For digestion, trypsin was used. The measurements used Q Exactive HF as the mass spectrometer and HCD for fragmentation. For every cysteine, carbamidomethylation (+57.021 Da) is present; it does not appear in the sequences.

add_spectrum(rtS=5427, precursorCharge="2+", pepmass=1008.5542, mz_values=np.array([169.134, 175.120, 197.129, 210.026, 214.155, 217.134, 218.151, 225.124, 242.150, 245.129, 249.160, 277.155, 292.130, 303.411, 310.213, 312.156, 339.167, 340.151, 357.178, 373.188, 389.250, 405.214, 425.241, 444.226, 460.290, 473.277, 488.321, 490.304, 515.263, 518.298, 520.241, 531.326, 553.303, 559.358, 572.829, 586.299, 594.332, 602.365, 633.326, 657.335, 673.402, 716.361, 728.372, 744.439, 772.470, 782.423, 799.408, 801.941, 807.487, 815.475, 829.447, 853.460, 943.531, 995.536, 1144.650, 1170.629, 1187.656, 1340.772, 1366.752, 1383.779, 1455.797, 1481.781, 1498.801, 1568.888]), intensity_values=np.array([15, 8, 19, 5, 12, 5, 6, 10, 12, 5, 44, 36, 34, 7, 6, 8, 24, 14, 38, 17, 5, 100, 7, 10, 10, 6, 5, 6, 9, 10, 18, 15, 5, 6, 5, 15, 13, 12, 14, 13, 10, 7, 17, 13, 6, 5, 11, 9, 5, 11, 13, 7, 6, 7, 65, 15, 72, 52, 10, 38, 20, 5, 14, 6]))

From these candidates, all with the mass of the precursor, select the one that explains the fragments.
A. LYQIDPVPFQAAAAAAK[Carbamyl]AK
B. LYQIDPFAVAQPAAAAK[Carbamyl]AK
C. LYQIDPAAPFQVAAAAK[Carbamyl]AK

LYQIDPVPFQAAAAAAK[Carbamyl]AK (A).

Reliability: fairly confident
Fragment ions:
218.151,y2
389.250,y3
460.290,y4
531.326,y5
602.365,y6
673.402,y7
744.439,y8
815.475,y9
943.531,y10
1187.656,y12
594.332,y12 2+
1383.779,y14
1498.801,y15
277.155,b2
405.214,b3
518.298,b4
633.326,b5
829.447,b7
1170.629,y12-NH3
1366.752,y14-NH3
1481.781,y15-NH3
249.160,a2
490.304,a4
169.134,internal-PV-CO
197.129,internal-PV
214.155,internal-QI-CO
217.134,internal-PF-CO
242.150,internal-QI
245.129,internal-PF
292.130,internal-YQ
312.156,internal-DPV
357.178,internal-QID
373.188,internal-PFQ
425.241,internal-IDPV
444.226,internal-PFQA
515.263,internal-PFQAA
520.241,internal-YQID
586.299,internal-PFQAAA